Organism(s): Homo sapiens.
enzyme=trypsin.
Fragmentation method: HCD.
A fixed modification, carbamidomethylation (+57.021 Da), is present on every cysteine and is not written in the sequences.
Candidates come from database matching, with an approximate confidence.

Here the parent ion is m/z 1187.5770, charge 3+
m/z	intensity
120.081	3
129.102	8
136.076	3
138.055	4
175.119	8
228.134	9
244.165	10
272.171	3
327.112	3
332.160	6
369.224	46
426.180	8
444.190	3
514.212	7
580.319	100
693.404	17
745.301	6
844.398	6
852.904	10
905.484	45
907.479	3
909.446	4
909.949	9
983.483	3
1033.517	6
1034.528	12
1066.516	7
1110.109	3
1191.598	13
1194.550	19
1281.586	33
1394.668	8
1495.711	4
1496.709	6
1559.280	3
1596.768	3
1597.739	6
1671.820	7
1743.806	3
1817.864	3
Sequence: VQAEYNSIKGTPSEAEIFTTLSCEPDIPNPPR
Match confidence: 0.99
Alternative assignments: none
Modifications: only the fixed ones; Calculated mass: 3559.7141 Da; Share of listed intensity explained: 79%; Protein match: Fibronectin type-III domain-containing protein 3A (FNDC3A, Q9Y2H6); Taxon: Homo sapiens; Residues whose order the peaks leave open: V1-Q2, A3-K9, G10-T11, P12-E16, P25-D26, P28-N29
What each peak is:
- y1 +R, 175.12
- y2 +P, 272.17
- y3 +P, 369.22
- y5 +PN, 580.32
- y6 +I, 693.40
- y8 +PD, 905.48
- y9 +E, 1034.53
- y10 +C, 1194.55
- y11 +S, 1281.59
- y12 +L, 1394.67
- y13 +T, 1495.71
- y14 +T, 1596.77
- b2 +VQ, 228.13
- b9, 1033.52
- b11 +GT, 1191.60
- b16++, 852.90
- b17++ +I, 909.45
- b16-NH3++, 844.40
- internal-PSEAE, 514.21
- imm(F), 120.08
- imm(Y), 136.08
- y13 M+1, 1496.71